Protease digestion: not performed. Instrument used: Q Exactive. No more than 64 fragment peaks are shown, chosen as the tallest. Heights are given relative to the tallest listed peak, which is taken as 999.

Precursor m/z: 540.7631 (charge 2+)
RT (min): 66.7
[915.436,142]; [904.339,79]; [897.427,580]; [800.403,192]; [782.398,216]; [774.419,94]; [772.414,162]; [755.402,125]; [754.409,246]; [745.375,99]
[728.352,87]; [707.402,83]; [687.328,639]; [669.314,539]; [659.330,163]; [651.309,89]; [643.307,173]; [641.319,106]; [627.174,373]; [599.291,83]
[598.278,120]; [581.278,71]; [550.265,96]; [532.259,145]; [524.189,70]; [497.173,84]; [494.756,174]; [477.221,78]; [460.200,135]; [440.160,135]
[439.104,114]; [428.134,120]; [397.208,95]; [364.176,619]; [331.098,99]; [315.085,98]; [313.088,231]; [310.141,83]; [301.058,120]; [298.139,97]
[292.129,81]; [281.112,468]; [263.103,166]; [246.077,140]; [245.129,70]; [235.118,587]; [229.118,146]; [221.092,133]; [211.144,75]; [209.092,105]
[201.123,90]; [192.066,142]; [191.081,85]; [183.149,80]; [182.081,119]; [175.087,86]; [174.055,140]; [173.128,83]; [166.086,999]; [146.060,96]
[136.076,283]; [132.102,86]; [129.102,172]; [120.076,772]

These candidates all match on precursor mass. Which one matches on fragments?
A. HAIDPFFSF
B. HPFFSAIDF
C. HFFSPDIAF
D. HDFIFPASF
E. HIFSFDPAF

Choose B, HPFFSAIDF. The b and y ions that match come to 2 for A, 6 for B, 2 for C, 2 for D and 2 for E.

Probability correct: 0.99
Peak labels:
166.09 y1
201.12 ID-CO internal
229.12 ID internal
235.12 b2
245.13 PF internal
263.10 y2-H2O
281.11 y2
364.18 b3-H2O
550.27 PFFSA internal
598.28 b5-H2O
659.33 a6
669.31 b6-H2O
687.33 b6
772.41 a7
782.40 b7-H2O
800.40 b7
897.43 b8-H2O
915.44 b8